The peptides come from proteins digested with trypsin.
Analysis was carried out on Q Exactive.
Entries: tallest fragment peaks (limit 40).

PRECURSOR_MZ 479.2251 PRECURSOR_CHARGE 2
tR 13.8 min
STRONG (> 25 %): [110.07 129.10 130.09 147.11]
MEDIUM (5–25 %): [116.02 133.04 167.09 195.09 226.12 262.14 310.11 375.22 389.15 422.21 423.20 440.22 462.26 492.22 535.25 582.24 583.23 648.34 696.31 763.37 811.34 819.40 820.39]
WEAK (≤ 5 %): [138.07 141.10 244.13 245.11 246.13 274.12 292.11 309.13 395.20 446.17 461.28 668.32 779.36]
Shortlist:
1. HGN(+0.98)LC(+57.02)LDK 99%
PTMs: deamidation on N3 and carbamidomethylation on C5 | Calculated mass: 956.4386 Da | Precursor error: -3.0 ppm | Matched intensity: 82% | Bonds covered: 7 of 7 | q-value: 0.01 | Measured neutral mass: 956.436 Da | Stretches of unproven order: none
Assigned peaks: 147.11 -> y1 | 262.14 -> y2 | 375.22 -> y3 | 535.25 -> y4 | 648.34 -> y5 | 763.37 -> y6 | 820.39 -> y7 | 195.09 -> b2 | 310.11 -> b3 | 423.20 -> b4 | 583.23 -> b5 | 696.31 -> b6 | 811.34 -> b7 | 129.10 -> y1-H2O | 130.09 -> y1-NH3 | 244.13 -> y2-H2O | 245.11 -> y2-NH3 | 292.11 -> b3-H2O | 167.09 -> a2 | 395.20 -> a4 | 246.13 -> int LC(+57.02)-CO | 274.12 -> int LC(+57.02) | 389.15 -> int N(+0.98)LC(+57.02) | 446.17 -> int GN(+0.98)LC(+57.02) | 110.07 -> immonium H | 133.04 -> immonium C(cam)